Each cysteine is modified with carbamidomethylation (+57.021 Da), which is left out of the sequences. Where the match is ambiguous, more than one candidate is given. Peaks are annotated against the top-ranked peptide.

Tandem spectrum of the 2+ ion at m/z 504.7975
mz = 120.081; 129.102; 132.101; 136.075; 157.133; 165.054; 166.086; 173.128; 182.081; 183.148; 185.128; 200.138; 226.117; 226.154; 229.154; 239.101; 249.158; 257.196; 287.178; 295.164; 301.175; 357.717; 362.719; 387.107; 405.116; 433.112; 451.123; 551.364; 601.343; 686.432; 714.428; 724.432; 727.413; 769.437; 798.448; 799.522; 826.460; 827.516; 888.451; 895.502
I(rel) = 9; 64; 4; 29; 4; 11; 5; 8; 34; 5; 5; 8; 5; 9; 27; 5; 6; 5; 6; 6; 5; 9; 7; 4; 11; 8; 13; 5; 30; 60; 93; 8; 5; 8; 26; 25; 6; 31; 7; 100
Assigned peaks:
136.075,immonium Y
182.081,y(1)
183.148,a(2)
295.164,y(2)
357.717,b(6)++
551.364,b(5)
601.343,internal PARIY
686.432,a(6)
714.428,b(6)
727.413,y(5)
798.448,y(6)
799.522,a(7)
827.516,b(7)
895.502,y(7)
Proposed sequence: LPARIYIY (99%)
Chemical formula: C50H77N11O11; Calculated monoisotopic mass: 1007.5804 Da; Matched intensity: 64%; Bonds covered: 6 of 7; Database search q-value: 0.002; Measured neutral mass: 1007.580 Da; Order taken from the database: R4-I5

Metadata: Recorded for this sample: organism: Homo sapiens infected with Mycobacterium bovis BCG; strain: THP-1; material: macrophage-like cells (PMA-differentiated); treatment: infection with BCG-GFP; extract: HLA class I-bound peptides (W6/32 immunoprecipitation); fraction: pooled odd HPLC fractions. Proteolytic digestion was not part of the sample preparation. Spectrometer: Orbitrap Fusion Lumos.